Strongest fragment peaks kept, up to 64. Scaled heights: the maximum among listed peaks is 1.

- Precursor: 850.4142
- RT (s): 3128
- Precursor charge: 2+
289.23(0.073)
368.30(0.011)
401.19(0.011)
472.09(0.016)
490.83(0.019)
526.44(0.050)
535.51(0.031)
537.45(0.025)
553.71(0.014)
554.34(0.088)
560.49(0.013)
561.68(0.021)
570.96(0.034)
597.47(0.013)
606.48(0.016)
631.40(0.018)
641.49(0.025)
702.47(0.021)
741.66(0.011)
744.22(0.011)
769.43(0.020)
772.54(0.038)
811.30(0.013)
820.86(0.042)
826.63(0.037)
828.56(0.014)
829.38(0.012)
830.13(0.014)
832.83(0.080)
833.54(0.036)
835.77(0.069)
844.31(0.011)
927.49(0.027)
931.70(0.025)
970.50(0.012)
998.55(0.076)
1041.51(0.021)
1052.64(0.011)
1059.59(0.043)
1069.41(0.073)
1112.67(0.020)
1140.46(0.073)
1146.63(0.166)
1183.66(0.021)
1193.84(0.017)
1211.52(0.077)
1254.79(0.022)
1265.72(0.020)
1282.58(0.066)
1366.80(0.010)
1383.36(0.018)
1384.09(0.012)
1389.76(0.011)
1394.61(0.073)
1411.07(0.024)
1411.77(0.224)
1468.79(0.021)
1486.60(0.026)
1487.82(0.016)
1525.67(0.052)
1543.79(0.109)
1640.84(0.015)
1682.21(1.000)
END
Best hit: RGPGGESGASAAAAAAEGGR
Chance of being right: 0.99
Error: +6.2 ppm
Explained intensity: 44%
Cleavages seen: 13 of 19
Measured neutral mass: 1698.814 Da
Specificity: one end was not made by the enzyme
Fragment ions: 289.23 (y3+) | 368.30 (b4+) | 535.51 (b13++) | 537.45 (b6-NH3+) | 554.34 (b6+) | 570.96 (b14++) | 631.40 (y7+) | 641.49 (b7+) | 702.47 (y8+) | 769.43 (b9+) | 772.54 (y19++) | 927.49 (b11+) | 998.55 (b12+) | 1059.59 (y13+) | 1069.41 (b13+) | 1140.46 (b14+) | 1146.63 (y14+) | 1183.66 (a15+) | 1211.52 (b15+) | 1265.72 (b16-NH3+) | 1282.58 (b16+) | 1394.61 (b17-NH3+) | 1411.77 (b17+) | 1486.60 (y18+) | 1543.79 (y19+)

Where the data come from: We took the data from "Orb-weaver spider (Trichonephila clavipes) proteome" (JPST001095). Species: Trichonephila clavipes. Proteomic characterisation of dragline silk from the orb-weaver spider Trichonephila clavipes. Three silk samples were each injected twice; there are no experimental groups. The sample: material: dragline silk. Proteins were proteolysed with trypsin. Acquisition was done on LTQ Orbitrap. MS2 resolution: low (0.5 m/z tolerance).